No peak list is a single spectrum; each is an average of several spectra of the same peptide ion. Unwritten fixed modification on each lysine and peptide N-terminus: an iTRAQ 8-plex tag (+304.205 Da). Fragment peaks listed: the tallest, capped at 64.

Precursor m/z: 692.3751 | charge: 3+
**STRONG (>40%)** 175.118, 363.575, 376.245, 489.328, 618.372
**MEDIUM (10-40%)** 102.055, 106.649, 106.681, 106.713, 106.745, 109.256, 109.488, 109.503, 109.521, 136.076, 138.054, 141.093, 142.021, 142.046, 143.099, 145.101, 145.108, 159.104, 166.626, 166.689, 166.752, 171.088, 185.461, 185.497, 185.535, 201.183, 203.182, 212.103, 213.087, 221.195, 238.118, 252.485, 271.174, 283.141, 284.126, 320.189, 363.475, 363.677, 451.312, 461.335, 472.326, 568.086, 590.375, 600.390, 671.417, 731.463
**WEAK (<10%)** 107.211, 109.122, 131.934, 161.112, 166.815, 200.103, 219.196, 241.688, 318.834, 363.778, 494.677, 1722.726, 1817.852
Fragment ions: imm(E) (102.055), y1 (175.118), int. AGA (200.103), y2-NH3 (271.174), int. PNA (283.141), b1 (376.245), a2 (461.335), y4 (472.326), b2 (489.328), a3 (590.375), y6 (600.390), b3 (618.372), y7 (671.417), b4 (731.463)
Interpretation: AIELPNAM(+15.99)EN(+0.98)AGAALIR (confidence 0.60); AIELPN(+0.98)AM(+15.99)ENAGAALIR (confidence 0.40)
Same sequence; the site is what is uncertain.
Source protein: Chaperonin 60 subunit alpha 1, chloroplastic (CPN60A1, P21238); Location: 103-119; Taxon: Arabidopsis thaliana

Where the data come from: The material is from Arabidopsis thaliana. Dissociation method: HCD.